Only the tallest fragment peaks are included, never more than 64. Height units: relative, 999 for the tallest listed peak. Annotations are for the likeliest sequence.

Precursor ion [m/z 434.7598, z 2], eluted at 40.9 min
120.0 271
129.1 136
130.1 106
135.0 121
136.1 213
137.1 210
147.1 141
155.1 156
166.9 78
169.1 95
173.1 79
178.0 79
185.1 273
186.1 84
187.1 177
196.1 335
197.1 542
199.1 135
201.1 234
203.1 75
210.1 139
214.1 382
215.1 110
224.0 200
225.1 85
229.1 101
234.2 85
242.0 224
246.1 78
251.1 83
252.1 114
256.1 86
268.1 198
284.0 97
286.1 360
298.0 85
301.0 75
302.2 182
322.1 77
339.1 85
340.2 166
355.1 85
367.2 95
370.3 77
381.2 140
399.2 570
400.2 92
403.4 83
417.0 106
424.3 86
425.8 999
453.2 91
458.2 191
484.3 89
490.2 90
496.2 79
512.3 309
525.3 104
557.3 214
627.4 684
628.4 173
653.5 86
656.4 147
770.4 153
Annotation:
| m/z | ion |
|---|---|
| 185.1 | y1 +R[+10.0083] |
| 286.1 | y2 +T |
| 399.2 | y3 +L |
| 512.3 | y4 +L |
| 627.4 | y5 +D |
| 242.0 | b2 +QL |
| 166.9 | y1-H2O |
| 268.1 | y2-H2O |
| 381.2 | y3-H2O |
| 339.1 | b3-H2O |
| 340.2 | b3-NH3 |
| 453.2 | b4-NH3 |
| 214.1 | a2 |
| 425.8 | parent-H2O++ |
| 400.2 | y3 M+1 |
| 628.4 | y5 M+1 |
Peptide call: QLDLLTR[+10.0083]
Confidence: firm
Also possible: none in contention
PTMs: a heavy SILAC label on R7
Elemental formula: C31[13C]6H67N7[15N]4O12
Theoretical neutral mass: 867.5053 Da
Backbone bonds with an ion: 5 of 6
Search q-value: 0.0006
From protein: Uncharacterized protein YMR196W (YMR196W, Q04336)
Protein's organism: Saccharomyces cerevisiae
Precursor neutral mass: 867.505 Da
Residues whose order the peaks leave open: Q1-L2

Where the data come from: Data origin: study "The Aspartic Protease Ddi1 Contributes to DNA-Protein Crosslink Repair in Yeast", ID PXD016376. Taxon: Saccharomyces cerevisiae. Chromatin pellets in 8 M urea, reduced/alkylated, Benzonase plus LysC then trypsin digestion, C18 desalting; 50 cm C18 nano-LC (nLC1000) on Orbitrap Fusion, HCD/EThcD fragmentation, ion-trap MS/MS, SILAC quantification. Experimental condition: material: chromatin fraction. Digestion enzyme: trypsin. Instrument: Orbitrap Fusion (fragmentation by HCD). MS2 resolution: low (0.5 m/z tolerance).